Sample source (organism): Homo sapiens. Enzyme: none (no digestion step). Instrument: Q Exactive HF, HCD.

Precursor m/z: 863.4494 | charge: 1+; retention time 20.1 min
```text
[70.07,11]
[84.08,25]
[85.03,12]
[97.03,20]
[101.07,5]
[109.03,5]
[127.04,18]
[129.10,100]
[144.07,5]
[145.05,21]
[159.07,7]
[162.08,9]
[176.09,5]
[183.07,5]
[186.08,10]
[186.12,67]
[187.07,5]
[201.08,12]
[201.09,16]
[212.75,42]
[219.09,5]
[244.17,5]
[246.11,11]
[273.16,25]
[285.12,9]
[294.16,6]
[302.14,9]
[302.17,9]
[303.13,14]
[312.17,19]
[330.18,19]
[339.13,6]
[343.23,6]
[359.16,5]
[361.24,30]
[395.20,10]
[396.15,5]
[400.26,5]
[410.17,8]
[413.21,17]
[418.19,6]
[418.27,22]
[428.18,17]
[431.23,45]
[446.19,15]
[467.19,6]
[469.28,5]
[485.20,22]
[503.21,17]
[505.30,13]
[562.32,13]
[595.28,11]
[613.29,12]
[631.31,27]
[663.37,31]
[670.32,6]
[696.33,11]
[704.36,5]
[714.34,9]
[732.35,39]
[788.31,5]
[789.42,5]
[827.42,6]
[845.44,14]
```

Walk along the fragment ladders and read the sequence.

The precursor m/z of 863.4494 at charge 1+ translates to a neutral mass of 862.442 Da.

Here is the y series, read from the C-terminus and starting from water plus a proton (19.018):
y? 361.24: +342.22 = an unassigned stretch
y? 418.27: +57.03 = G
y? 505.30: +87.03 = S
y? 562.32: +57.02 = G
y? 663.37: +101.05 = T
Beyond the last y ion, up to the whole peptide (MH+): 200.08 = a gap that could be A + E, or C + P

Reading the b ions from the N-terminus, with a proton (1.007) as the start:
b2 201.09: +200.08 = a gap that could be A + E
b3 302.14: +101.05 = T
b4 359.16: +57.02 = G
b5 446.19: +87.03 = S
b6 503.21: +57.02 = G
b7 631.31: +128.10 = K
b8 732.35: +101.04 = T
The last b ion falls 113.09 short of MH+ minus water, which corresponds to L/I

Combined: (200.08 Da)TGSGKTL. These steps give only the mass of each gap. L = Leu or Ile.

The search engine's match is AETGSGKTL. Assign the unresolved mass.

- AE: calculated 200.080, observed 200.08
Calculated mass 862.440 Da; observed 862.442 Da.

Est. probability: 99%
Ions assigned:
- 84.08: imm. K-17
- 201.09: b2
- 246.11: int. TGS
- 273.16: int. SGK
- 302.14: b3
- 303.13: int. TGSG
- 330.18: int. GSGK
- 343.23: y3-18
- 359.16: b4
- 361.24: y3
- 400.26: y4-18
- 418.19: a5
- 418.27: y4
- 428.18: b5-18
- 446.19: b5
- 485.20: b6-18
- 503.21: b6
- 505.30: y5
- 562.32: y6
- 613.29: b7-18
- 631.31: b7
- 663.37: y7
- 704.36: a8
- 714.34: b8-18
- 732.35: b8
- 845.44: parent-18